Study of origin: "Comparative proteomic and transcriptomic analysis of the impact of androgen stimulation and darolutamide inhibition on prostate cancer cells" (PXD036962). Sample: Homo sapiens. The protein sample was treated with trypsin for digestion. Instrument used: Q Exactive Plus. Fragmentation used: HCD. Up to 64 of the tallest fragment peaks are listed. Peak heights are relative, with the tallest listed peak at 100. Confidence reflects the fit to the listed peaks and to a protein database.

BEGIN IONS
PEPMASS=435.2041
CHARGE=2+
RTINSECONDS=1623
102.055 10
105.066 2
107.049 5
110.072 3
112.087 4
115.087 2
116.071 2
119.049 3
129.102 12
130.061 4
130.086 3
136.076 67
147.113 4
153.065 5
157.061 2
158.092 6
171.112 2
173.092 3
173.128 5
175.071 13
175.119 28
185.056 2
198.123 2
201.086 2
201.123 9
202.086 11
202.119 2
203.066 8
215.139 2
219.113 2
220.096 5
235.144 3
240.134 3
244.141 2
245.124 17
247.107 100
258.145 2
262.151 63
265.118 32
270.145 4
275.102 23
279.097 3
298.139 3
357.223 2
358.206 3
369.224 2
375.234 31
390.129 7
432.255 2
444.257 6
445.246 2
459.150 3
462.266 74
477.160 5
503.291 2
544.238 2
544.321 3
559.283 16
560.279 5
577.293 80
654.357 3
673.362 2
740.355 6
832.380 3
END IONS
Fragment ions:
y5 577.29
y4 462.27
imm Y 136.08
y2 262.15
a2 265.12
y3 375.23
y1 175.12
b2-H2O 275.10
y2-NH3 245.12
y5-H2O 559.28
int(DS-CO) 175.07
a1 102.06
int(SI) 201.12
int(DS) 203.07
b3-H2O 390.13
y6 740.36
y4-H2O 444.26
y1-NH3 158.09
int(SI-CO) 173.13
b4-H2O 477.16
imm R-NH3 112.09
int(YD) 279.10
y3-NH3 358.21
int(DS-H2O) 185.06
y2-H2O 244.14
y3-H2O 357.22
Plausible peptides:
- EYDSISR 0.99
Modified residues: none
Chemical formula: C36H56N10O15
Precursor mass error: +1.1 ppm
Intensity explained: 70%